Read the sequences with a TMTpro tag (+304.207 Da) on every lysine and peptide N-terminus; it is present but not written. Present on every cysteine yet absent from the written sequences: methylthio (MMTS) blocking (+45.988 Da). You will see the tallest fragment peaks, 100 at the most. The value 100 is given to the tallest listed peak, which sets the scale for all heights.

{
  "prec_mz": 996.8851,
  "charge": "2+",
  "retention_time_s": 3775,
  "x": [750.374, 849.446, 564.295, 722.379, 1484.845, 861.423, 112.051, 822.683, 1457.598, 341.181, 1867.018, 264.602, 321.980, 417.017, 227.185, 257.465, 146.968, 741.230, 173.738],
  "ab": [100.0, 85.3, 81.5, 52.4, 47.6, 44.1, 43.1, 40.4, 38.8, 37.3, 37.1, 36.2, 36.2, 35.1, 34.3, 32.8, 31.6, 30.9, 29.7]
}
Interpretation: SGDWVCPNPSCGNM[Oxidation]N
Certainty: 0.60
Precursor neutral mass: 1991.756 Da
Fragment annotation:
  564.295 b3
  722.379 a4
  750.374 b4
  849.446 b5

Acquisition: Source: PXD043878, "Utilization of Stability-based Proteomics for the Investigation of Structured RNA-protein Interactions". Taxon: Homo sapiens. Sample details: strain: LNCaP; material: nuclear lysate. Proteolysis was carried out with trypsin. Data were collected with HCD fragmentation on Orbitrap Exploris 480.